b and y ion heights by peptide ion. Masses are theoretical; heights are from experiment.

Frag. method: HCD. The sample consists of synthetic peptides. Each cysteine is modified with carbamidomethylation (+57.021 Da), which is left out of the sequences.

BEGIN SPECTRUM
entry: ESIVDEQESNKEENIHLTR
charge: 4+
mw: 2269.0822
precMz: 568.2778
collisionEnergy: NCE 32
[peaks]
175.119 | 12 = y1
217.082 | 29 = b2
263.658 | 20 = y4(2+)
276.167 | 14 = y2
320.200 | 7 = y5(2+)
330.166 | 3 = b3
377.222 | 9 = y6(2+)
389.251 | 26 = y3
441.743 | 7 = y7(2+)
447.569 | 3 = y11(3+)
490.583 | 2 = y12(3+)
506.265 | 9 = y8(2+)
526.310 | 47 = y4
533.269 | 13 = y13(3+)
576.283 | 18 = y14(3+)
614.626 | 100 = y15(3+)
627.333 | 10 = y10(2+)
639.394 | 9 = y5
647.648 | 55 = y16(3+)
670.849 | 35 = y11(2+)
714.354 | 2 = y18(3+)
735.371 | 46 = y12(2+)
753.437 | 11 = y6
799.400 | 22 = y13(2+)
863.921 | 12 = y14(2+)
882.479 | 13 = y7
921.435 | 33 = y15(2+)
970.969 | 11 = y16(2+)
1011.522 | 17 = y8
1340.692 | 2 = y11
END SPECTRUM

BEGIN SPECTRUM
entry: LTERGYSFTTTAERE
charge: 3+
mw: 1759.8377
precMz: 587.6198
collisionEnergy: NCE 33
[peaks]
148.060 | 4 = y1
215.139 | 8 = b2
252.624 | 1 = y4(2+)
303.148 | 6 = y5(2+)
304.162 | 16 = y2
353.672 | 3 = y6(2+)
360.687 | 1 = b6(2+)
404.203 | 5 = b7(2+)
433.204 | 27 = y3
477.730 | 3 = y8(2+)
500.283 | 5 = b4
504.241 | 79 = y4
528.261 | 9 = b9(2+)
557.304 | 2 = b5
605.289 | 100 = y5
706.337 | 85 = y6
709.339 | 2 = y12(2+)
720.367 | 14 = b6
773.860 | 8 = y13(2+)
807.400 | 78 = b7
824.384 | 13 = y14(2+)
954.468 | 35 = b8
1041.485 | 2 = y9
1055.516 | 9 = b9
1156.563 | 2 = b10
END SPECTRUM

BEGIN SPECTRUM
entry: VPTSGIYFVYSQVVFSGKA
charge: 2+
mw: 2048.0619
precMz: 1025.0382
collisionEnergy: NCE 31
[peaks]
197.128 | 37 = b2
218.150 | 22 = y2
275.171 | 35 = y3
298.176 | 24 = b3
362.203 | 70 = y4
385.208 | 15 = b4
442.230 | 34 = b5
509.272 | 100 = y5
555.314 | 57 = b6
608.340 | 53 = y6
707.409 | 16 = y7
718.377 | 36 = b7
835.467 | 12 = y8
865.445 | 52 = b8
922.499 | 45 = y9
964.514 | 39 = b9
975.504 | 20 = y18(2+)
1085.563 | 79 = y10
1127.577 | 9 = b10
1184.631 | 54 = y11
1331.699 | 53 = y12
1342.668 | 13 = b12
1441.736 | 8 = b13
1494.763 | 63 = y13
1664.868 | 7 = y15
1751.900 | 7 = y16
END SPECTRUM

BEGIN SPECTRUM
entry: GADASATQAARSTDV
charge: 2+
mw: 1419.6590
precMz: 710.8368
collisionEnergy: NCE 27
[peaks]
118.086 | 3 = y1
129.066 | 15 = b2
233.113 | 32 = y2
244.093 | 70 = b3
315.130 | 46 = b4
334.161 | 6 = y3
402.162 | 39 = b5
421.193 | 12 = y4
473.199 | 29 = b6
474.741 | 3 = y9(2+)
500.744 | 9 = b11(2+)
544.260 | 6 = b12(2+)
553.775 | 3 = y11(2+)
574.247 | 18 = b7
577.294 | 50 = y5
589.294 | 4 = y12(2+)
594.784 | 4 = b13(2+)
646.807 | 2 = y13(2+)
648.331 | 51 = y6
652.297 | 24 = b14(2+)
719.368 | 69 = y7
773.342 | 12 = b9
844.380 | 9 = b10
847.427 | 55 = y8
948.474 | 100 = y9
1000.481 | 26 = b11
1019.512 | 62 = y10
1087.513 | 9 = b12
1106.544 | 69 = y11
1177.581 | 9 = y12
1188.560 | 13 = b13
1292.608 | 4 = y13
1303.587 | 4 = b14
END SPECTRUM

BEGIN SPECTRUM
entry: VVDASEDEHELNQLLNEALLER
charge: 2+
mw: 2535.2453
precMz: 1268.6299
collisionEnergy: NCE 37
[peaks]
175.119 | 96 = y1
199.144 | 21 = b2
304.162 | 30 = y2
314.171 | 74 = b3
385.208 | 13 = b4
417.246 | 46 = y3
472.240 | 8 = b5
530.330 | 30 = y4
601.367 | 71 = y5
716.310 | 22 = b7
730.409 | 27 = y6
844.452 | 73 = y7
846.457 | 18 = y14(2+)
957.536 | 83 = y8
968.492 | 10 = y16(2+)
982.411 | 35 = b9
1033.013 | 7 = y17(2+)
1070.620 | 62 = y9
1111.454 | 57 = b10
1198.679 | 48 = y10
1224.538 | 19 = b11
1312.722 | 100 = y11
1338.581 | 20 = b12
1425.806 | 94 = y12
1466.639 | 11 = b13
1554.849 | 72 = y13
1691.907 | 34 = y14
1820.950 | 9 = y15
END SPECTRUM

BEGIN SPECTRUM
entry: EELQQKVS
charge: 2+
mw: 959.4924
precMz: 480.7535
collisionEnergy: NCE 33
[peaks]
106.050 | 60 = y1
205.118 | 25 = y2
259.092 | 100 = b2
295.169 | 9 = y5(2+)
333.213 | 62 = y3
351.711 | 16 = y6(2+)
372.177 | 8 = b3
461.272 | 47 = y4
500.235 | 12 = b4
589.330 | 44 = y5
628.294 | 21 = b5
702.414 | 46 = y6
756.389 | 8 = b6
855.457 | 9 = b7
END SPECTRUM

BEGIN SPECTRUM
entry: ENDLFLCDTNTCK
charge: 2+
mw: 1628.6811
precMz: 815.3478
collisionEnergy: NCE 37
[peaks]
147.113 | 16 = y1
244.093 | 16 = b2
307.143 | 70 = y2
359.120 | 100 = b3
408.191 | 67 = y3
472.204 | 16 = b4
522.234 | 42 = y4
619.272 | 7 = b5
623.282 | 60 = y5
738.309 | 33 = y6
898.339 | 81 = y7
1011.423 | 65 = y8
1158.492 | 40 = y9
1271.576 | 7 = y10
1386.603 | 5 = y11
END SPECTRUM

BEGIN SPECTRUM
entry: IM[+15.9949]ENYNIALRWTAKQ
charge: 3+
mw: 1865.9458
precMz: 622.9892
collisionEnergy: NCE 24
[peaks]
147.076 | 19 = y1
261.127 | 23 = b2
390.169 | 4 = b3
600.846 | 4 = y10(2+)
682.378 | 8 = y11(2+)
739.399 | 19 = y12(2+)
803.920 | 100 = y13(2+)
877.438 | 31 = y14(2+)
END SPECTRUM

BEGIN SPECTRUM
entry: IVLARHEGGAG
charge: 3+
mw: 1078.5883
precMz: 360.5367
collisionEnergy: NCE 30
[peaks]
147.076 | 53 = y2
204.098 | 6 = y3
213.160 | 92 = b2
261.119 | 8 = y4
326.244 | 5 = b3
342.165 | 2 = y7(2+)
345.724 | 8 = b6(2+)
377.683 | 16 = y8(2+)
390.162 | 3 = y5
410.245 | 6 = b7(2+)
434.225 | 100 = y9(2+)
438.756 | 32 = b8(2+)
467.267 | 65 = b9(2+)
483.759 | 58 = y10(2+)
527.221 | 10 = y6
553.382 | 8 = b5
683.322 | 18 = y7
690.441 | 8 = b6
754.359 | 87 = y8
867.443 | 29 = y9
933.526 | 6 = b9
END SPECTRUM

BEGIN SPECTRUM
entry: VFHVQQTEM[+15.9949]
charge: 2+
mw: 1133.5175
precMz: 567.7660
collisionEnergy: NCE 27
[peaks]
166.053 | 100 = y1
247.144 | 2 = b2
295.096 | 11 = y2
370.198 | 1 = b6(2+)
384.203 | 24 = b3
396.144 | 9 = y3
420.722 | 3 = b7(2+)
483.271 | 14 = b4
485.243 | 2 = b8(2+)
524.202 | 2 = y4
611.330 | 11 = b5
739.389 | 11 = b6
840.436 | 7 = b7
969.479 | 16 = b8
END SPECTRUM

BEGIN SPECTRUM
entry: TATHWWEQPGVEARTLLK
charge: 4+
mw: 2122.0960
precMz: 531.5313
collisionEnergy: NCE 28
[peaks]
147.113 | 5 = y1
173.092 | 6 = b2
260.197 | 2 = y2
351.237 | 3 = y6(2+)
361.889 | 15 = y10(3+)
392.182 | 3 = b6(2+)
411.199 | 2 = b4
415.758 | 2 = y7(2+)
456.704 | 7 = b7(2+)
465.293 | 2 = y8(2+)
493.803 | 9 = y9(2+)
520.733 | 5 = b8(2+)
542.330 | 100 = y10(2+)
597.278 | 3 = b5
606.359 | 3 = y11(2+)
617.328 | 2 = y15(3+)
651.011 | 10 = y16(3+)
670.880 | 3 = y12(2+)
674.690 | 5 = y17(3+)
701.467 | 2 = y6
763.920 | 3 = y13(2+)
783.357 | 8 = b6
830.509 | 2 = y7
856.960 | 4 = y14(2+)
912.400 | 9 = b7
986.599 | 1 = y9
1040.458 | 3 = b8
END SPECTRUM